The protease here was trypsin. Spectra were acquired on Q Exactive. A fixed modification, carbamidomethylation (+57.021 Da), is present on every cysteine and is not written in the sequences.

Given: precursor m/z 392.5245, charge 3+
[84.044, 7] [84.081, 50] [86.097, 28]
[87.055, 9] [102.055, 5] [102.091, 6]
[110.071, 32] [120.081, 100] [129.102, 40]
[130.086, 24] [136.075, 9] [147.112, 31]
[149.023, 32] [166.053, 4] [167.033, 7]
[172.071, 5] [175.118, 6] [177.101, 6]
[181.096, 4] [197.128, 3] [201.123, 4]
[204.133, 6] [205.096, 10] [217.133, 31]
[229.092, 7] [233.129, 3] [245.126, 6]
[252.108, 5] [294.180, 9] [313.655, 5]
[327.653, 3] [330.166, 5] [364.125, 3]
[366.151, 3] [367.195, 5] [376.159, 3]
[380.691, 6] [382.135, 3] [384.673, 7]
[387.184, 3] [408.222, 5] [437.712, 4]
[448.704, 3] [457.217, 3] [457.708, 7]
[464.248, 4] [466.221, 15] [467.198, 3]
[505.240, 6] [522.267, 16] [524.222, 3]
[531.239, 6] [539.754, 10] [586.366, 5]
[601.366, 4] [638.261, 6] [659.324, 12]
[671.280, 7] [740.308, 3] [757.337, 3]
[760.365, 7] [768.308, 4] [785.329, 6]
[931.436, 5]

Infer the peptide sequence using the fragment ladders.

The precursor appears at m/z 392.5245 with charge 3+; its neutral mass is 1174.552 Da.

y series, read from the C-terminus, beginning at water plus a proton (19.018):
y1 147.112: +128.094 = K
y2 294.180: +147.068 = F
y3 408.222: +114.042 = N
y4 522.267: +114.045 = N
y5 659.324: +137.057 = H
y6 760.365: +101.041 = T
y8 931.436: +171.071 = possibly G + N (order not shown)
The whole peptide (MH+) lies 244.12 above the last y ion, matching possibly F + P, or L/I + M (order not shown)

That gives [244.12 Da][171.071 Da]THNNFK; these steps do not settle the rest.

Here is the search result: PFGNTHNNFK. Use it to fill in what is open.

244.12 = PF (calculated 244.121)
171.071 = GN (calculated 171.064)
Total: 1174.552 Da calculated, 1174.552 Da from the precursor.

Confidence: 0.99
Fragment matches: y(1)+ 147.112, y(2)+ 294.180, y(3)+ 408.222, y(4)+ 522.267, y(5)+ 659.324, y(5)++ 330.166, y(6)+ 760.365, y(6)++ 380.691, y(7)++ 437.712, y(8)+ 931.436, y(8)++ 466.221, y(9)++ 539.754, b(2)+ 245.126, b(6)++ 327.653, b(7)++ 384.673, y(1)-H2O+ 129.102, y(1)-NH3+ 130.086, y(4)-NH3+ 505.240, y(8)-H2O++ 457.217, y(8)-NH3++ 457.708, y(9)-NH3++ 531.239, b(7)-NH3++ 376.159, a(2)+ 217.133, GN internal 172.071, FG-CO internal 177.101, FG internal 205.096, NN internal 229.092, HN internal 252.108, HNN internal 366.151, NTHN internal 467.198, immonium K-NH3 84.081, immonium N 87.055, immonium H 110.071, immonium F 120.081